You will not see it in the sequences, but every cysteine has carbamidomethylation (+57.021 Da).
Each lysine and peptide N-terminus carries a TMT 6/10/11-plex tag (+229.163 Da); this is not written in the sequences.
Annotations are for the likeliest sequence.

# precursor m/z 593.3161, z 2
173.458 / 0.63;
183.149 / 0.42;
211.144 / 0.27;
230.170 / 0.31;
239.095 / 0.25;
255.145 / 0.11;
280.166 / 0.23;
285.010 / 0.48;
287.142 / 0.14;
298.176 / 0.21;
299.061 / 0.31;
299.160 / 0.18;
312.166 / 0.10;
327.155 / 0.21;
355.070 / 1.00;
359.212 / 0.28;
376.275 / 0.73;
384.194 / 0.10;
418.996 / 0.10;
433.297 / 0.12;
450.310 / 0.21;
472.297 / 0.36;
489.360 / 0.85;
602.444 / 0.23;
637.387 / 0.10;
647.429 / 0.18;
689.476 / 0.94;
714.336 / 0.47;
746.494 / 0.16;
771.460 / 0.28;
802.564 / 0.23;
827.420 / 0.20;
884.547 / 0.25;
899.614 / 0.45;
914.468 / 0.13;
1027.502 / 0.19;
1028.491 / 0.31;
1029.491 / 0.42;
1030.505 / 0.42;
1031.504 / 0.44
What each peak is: y6 (714.336), y7 (827.420), b1 (359.212), b2 (472.297), b6 (914.468), y2-NH3 (255.145), y3-NH3 (312.166), intact tag (230.170)
Call: EIPCQGPR
Chance of being right: 90%
Close rivals: -
Theoretical neutral mass: 1184.6175 Da; Share of listed intensity explained: 15%; Backbone bonds with an ion: 3 of 7; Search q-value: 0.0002; Protein match: A-kinase anchor protein 3 (AKAP3, O75969); Residues: 105-112

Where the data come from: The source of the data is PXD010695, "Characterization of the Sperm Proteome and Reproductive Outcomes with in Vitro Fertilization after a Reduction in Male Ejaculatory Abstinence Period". The sample analysed here came from Homo sapiens. Conditions of this sample: material: sperm from semen; clinical group: normal. Proteolytic enzyme: trypsin. Spectra were acquired by HCD fragmentation; the instrument was Orbitrap Fusion.